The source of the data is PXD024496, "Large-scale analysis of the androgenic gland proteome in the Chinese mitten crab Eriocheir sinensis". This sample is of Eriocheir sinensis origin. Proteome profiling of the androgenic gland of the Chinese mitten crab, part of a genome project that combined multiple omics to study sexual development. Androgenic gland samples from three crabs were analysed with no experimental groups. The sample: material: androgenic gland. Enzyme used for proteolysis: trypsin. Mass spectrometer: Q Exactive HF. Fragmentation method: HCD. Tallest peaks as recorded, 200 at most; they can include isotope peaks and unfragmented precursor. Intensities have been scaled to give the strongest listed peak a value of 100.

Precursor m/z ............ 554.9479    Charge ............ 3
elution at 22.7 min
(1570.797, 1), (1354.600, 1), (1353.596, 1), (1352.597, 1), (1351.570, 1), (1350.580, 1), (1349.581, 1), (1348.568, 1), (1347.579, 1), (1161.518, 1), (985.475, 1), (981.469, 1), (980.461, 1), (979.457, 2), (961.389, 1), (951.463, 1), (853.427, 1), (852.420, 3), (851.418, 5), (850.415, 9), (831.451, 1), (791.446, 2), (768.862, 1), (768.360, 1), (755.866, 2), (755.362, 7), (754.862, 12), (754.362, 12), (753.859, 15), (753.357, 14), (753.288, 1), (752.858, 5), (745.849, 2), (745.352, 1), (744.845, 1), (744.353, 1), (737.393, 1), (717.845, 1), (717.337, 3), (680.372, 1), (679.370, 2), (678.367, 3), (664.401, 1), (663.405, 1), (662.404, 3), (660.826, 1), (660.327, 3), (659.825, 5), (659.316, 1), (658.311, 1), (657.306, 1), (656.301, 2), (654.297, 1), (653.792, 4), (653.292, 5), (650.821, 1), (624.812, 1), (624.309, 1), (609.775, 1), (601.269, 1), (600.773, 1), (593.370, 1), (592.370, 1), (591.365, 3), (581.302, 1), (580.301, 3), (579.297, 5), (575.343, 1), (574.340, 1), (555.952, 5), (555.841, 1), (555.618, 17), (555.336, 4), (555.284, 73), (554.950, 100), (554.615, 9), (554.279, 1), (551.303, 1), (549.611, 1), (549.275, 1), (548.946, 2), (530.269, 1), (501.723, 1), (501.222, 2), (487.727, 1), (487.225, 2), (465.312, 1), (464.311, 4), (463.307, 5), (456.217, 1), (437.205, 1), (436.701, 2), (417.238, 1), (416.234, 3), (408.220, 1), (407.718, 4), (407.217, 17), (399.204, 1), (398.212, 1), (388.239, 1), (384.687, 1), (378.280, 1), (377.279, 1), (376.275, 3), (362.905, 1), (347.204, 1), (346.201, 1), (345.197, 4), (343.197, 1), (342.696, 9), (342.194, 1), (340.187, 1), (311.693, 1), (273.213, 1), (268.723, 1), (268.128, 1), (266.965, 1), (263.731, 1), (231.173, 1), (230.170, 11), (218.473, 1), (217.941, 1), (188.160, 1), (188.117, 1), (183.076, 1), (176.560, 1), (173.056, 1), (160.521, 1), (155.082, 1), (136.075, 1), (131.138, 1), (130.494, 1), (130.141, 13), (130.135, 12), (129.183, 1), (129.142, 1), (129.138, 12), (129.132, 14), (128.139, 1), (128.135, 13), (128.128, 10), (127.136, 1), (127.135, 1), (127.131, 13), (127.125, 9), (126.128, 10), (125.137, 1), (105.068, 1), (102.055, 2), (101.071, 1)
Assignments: y1 376.275; y2 463.307; y3 591.365; y4 662.404; y5++ 407.217; y7 985.475; y9++ 624.309; y10++ 659.825; b1 345.197; b2 416.234; b3 579.297; b4 678.367; b6 850.415; y3-NH3 574.340; y5-H2O++ 398.212; y6-NH3++ 456.217; y10-H2O++ 650.821; a2 388.239; a3 551.303; parent-H2O+++ 548.946; parent+++ 554.950; GD internal 173.056; Imm-Q 101.071; Imm-Y 136.075; intact tag 230.170; tag reporter 126.128; tag reporter 127.125; tag reporter 127.131; tag reporter 127.135; tag reporter 127.136; tag reporter 128.128; tag reporter 128.135; tag reporter 128.139; tag reporter 129.132; tag reporter 129.138; tag reporter 129.142; tag reporter 130.135; tag reporter 130.141; tag reporter 131.138; intact tag isotope 231.173; b1 isotope 346.201; y1 isotope 377.279; y1 2nd isotope 378.280; y5++ isotope 407.718; y5++ 2nd isotope 408.220; b2 isotope 417.238; parent-H2O+++ isotope 549.275; parent-H2O+++ 2nd isotope 549.611; parent+++ isotope 555.284; parent+++ 2nd isotope 555.618; parent+++ 3rd isotope 555.952; b3 isotope 580.301; b3 2nd isotope 581.302; y3 isotope 592.370; y3 2nd isotope 593.370; y9++ isotope 624.812; y10++ isotope 660.327; y10++ 2nd isotope 660.826; y4 isotope 663.405; b4 isotope 679.370; b4 2nd isotope 680.372; b6 isotope 851.418; b6 2nd isotope 852.420; b6 3rd isotope 853.427
Top candidate: (+229.16)-DAYVGDEAQSK(+229.16) plus a sodium ion in place of a proton (+21.982 Da), site not determined [good, 90%]
Source protein: Skeletal muscle actin 1 (ActSK1, A0A0B5J9E4); Location: 52-62; Precursor neutral mass: 1661.822 Da